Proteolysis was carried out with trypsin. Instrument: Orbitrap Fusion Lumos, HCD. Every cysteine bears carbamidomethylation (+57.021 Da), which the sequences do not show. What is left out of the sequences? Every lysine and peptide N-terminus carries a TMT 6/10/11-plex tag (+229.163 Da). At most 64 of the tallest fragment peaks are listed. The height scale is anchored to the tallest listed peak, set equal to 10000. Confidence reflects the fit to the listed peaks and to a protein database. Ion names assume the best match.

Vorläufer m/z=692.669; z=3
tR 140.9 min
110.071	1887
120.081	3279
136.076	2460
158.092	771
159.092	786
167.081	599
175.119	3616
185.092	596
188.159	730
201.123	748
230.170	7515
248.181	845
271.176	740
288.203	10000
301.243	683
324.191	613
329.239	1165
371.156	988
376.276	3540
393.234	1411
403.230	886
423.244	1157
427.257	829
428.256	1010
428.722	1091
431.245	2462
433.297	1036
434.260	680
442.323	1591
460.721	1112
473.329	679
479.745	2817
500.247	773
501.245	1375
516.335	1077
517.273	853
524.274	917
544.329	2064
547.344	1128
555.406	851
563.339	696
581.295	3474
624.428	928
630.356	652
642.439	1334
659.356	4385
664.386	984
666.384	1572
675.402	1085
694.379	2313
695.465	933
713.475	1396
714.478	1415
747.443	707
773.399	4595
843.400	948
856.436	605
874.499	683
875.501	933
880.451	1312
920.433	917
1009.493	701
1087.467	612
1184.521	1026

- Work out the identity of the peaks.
  y1 +R 175.119 | y3 +YY 501.245 | y6 +NLD 843.400 | y8 +ED 1087.467 | y9 +P 1184.521 | b1 +Y 393.234 | b2 +M 524.274 | b3 +G 581.295 | b4 +L 694.379 | y1-NH3 158.092 | a4 666.384 | Imm-Y 136.076 | intact tag 230.170

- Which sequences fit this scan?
  YMGLPTPEDNLDYYR 0.99